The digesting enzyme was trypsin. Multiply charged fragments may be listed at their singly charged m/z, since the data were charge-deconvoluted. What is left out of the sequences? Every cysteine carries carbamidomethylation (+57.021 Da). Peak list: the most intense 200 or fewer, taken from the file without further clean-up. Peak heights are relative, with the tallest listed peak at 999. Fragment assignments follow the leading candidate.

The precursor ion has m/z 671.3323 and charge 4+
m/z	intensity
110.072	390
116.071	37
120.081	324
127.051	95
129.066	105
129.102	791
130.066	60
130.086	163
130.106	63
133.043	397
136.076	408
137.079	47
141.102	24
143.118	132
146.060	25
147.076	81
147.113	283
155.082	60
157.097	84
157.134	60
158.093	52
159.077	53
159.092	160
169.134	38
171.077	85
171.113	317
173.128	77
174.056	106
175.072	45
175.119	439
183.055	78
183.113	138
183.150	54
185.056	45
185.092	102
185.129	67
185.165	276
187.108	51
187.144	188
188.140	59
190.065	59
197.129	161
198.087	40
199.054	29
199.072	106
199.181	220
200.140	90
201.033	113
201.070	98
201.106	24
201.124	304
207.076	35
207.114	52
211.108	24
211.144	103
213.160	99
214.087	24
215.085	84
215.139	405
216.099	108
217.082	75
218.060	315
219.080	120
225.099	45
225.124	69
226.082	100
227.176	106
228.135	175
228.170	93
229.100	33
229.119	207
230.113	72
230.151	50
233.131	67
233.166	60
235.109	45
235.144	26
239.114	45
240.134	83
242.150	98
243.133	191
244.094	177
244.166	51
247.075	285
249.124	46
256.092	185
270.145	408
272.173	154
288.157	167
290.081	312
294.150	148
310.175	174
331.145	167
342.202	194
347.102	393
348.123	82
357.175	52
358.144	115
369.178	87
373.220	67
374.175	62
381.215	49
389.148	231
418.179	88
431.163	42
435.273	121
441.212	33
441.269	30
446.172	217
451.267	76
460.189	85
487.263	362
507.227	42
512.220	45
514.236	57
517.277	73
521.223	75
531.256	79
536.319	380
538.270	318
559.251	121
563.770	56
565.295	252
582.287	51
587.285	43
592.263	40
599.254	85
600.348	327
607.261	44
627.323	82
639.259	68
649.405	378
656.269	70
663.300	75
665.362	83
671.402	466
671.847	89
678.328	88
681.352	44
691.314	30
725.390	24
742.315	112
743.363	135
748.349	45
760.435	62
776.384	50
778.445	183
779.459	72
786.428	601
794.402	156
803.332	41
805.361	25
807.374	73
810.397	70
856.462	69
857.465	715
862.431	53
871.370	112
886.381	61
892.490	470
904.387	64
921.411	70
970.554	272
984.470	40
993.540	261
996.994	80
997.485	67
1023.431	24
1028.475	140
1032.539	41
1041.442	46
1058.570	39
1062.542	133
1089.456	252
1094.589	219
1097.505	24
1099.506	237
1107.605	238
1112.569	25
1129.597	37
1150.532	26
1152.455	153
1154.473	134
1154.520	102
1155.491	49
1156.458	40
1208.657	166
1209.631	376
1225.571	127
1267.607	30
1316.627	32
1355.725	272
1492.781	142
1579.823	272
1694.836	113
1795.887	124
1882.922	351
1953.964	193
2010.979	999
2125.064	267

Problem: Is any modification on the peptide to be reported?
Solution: No, none to report.

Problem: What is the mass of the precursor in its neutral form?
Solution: The neutral mass is 2681.300 Da, from (m/z − 1.00728) × 4.

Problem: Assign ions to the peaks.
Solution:
y1 +R 175.12
y2 +P 272.17
y3 +T 373.22
y4 +N 487.26
y5 +I 600.35
y6 +W 786.43
y7 +A 857.47
y8 +L 970.55
y9 +H 1107.61
y10 +T 1208.66
y11 +F 1355.73
y12 +H 1492.78
y13 +S 1579.82
y14 +D 1694.84
y15 +T 1795.89
y16 +S 1882.92
y17 +A 1953.96
y18 +G 2010.98
y19^2+ +I 1062.54
b2 +IG 171.11
b3 +C 331.15
b4 +E 460.19
b5 +V 559.25
y1-NH3 158.09
y18-H2O^2+ 996.99
a2 143.12
internal GAS-H2O 198.09
internal GAS 216.10
internal IGA 242.15
internal EVI 342.20
internal GCE 347.10
internal CEV 389.15
internal GCEV 446.17
imm H 110.07
imm F 120.08
imm C(cam) 133.04
imm W 159.09

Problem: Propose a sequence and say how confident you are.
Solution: IGCEVIGASTDSHFTHLAWINTPR
Match probability: 99%
Competing matches: none

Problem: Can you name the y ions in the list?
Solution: y1, y2, y3, y4, y5, y6, y7, y8, y9, y10, y11, y12, y13, y14, y15, y16, y17, y18 and y19.

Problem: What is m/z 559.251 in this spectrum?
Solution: Ion b5 is the peak at m/z 559.251: the first 5 residues (IGCEV), charge 1+.